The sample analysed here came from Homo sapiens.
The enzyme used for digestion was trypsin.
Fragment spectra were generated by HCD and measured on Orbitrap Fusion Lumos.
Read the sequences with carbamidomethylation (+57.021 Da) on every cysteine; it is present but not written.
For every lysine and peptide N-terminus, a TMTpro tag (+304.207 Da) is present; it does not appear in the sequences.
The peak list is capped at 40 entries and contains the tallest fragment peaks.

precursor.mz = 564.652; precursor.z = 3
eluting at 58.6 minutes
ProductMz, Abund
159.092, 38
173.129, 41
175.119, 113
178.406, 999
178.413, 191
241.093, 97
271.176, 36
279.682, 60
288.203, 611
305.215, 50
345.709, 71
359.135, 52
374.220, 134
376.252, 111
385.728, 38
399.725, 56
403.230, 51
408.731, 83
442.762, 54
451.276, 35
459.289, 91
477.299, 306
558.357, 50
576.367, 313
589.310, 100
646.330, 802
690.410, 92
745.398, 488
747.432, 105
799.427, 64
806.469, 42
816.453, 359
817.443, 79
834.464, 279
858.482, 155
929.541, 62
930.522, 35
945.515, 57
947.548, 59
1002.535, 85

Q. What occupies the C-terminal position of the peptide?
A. R, that is, arginine.

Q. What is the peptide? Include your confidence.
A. ATVNGSLVGWDLR
Estimated confidence: confident
Not ruled out: -

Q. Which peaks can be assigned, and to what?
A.
159.09  immonium W
175.12  y1
271.18  y2-NH3
288.20  y2
305.22  intact tag
359.14  int GWD
376.25  b1
403.23  y3
459.29  b2-H2O
477.30  b2
558.36  b3-H2O
576.37  b3
589.31  y4
646.33  y5
690.41  b4
745.40  y6
747.43  b5
806.47  a6
816.45  b6-H2O
817.44  b6-NH3
834.46  b6
858.48  y7
929.54  b7-H2O
930.52  b7-NH3
945.52  y8
947.55  b7
1002.54  y9